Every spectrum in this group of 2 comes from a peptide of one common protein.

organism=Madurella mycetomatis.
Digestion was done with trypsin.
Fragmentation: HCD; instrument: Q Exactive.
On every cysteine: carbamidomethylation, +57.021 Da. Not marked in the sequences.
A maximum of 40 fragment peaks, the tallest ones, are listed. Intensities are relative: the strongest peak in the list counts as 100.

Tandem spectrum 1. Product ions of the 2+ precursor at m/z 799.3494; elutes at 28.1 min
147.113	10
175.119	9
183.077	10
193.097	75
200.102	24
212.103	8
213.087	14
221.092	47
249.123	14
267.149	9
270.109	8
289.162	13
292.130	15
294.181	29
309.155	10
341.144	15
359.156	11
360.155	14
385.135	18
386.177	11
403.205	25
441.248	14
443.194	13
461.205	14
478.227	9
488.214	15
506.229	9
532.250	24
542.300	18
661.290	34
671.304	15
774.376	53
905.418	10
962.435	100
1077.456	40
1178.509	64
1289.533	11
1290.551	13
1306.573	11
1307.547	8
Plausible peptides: {"GYAQTDGMLEENGGR": "99%"}
Labelled peaks: 962.435 = y9, 193.097 = a2, 1178.509 = y11, 774.376 = y7, 221.092 = b2, 1077.456 = y10, 661.290 = y6, 403.205 = y4, 532.250 = y5, 200.102 = int(AQ), 292.130 = b3, 289.162 = y3, 1306.573 = y12, 1289.533 = y12-NH3, 386.177 = y4-NH3, 905.418 = y8, 175.119 = y1

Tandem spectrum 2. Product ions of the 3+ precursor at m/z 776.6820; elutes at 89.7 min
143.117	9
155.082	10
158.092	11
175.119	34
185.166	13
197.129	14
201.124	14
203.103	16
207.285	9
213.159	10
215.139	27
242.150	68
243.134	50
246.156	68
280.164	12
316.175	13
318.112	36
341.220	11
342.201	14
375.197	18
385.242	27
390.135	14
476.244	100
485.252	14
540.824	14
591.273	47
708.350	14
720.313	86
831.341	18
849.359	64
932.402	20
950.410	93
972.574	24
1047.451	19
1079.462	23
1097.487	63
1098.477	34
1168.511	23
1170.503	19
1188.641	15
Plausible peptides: {"AGLVMDAMEELAFTEEDTEAR": "99%"}
Labelled peaks: 476.244 = y4, 950.410 = y8, 720.313 = y6, 242.150 = b3, 246.156 = y2, 849.359 = y7, 1097.487 = y9, 243.134 = int(EL), 591.273 = y5, 318.112 = int(MDA), 175.119 = y1, 215.139 = int(EL-CO), 1168.511 = y10, 1079.462 = y9-H2O, 932.402 = y8-H2O, 1047.451 = b10, 831.341 = y7-H2O, 375.197 = y3, 390.135 = int(MEE), 185.166 = int(LV-CO), 341.220 = b4, 158.092 = y1-NH3, 213.159 = int(LV)

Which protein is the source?
Ribosomal protein L11 methyltransferase (MMYC01_208528, A0A175VTC2).

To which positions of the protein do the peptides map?
GYAQTDGMLEENGGR (94-108), AGLVMDAMEELAFTEEDTEAR (240-260).

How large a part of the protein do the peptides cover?
The covered part amounts to 36 of 281 residues (13%).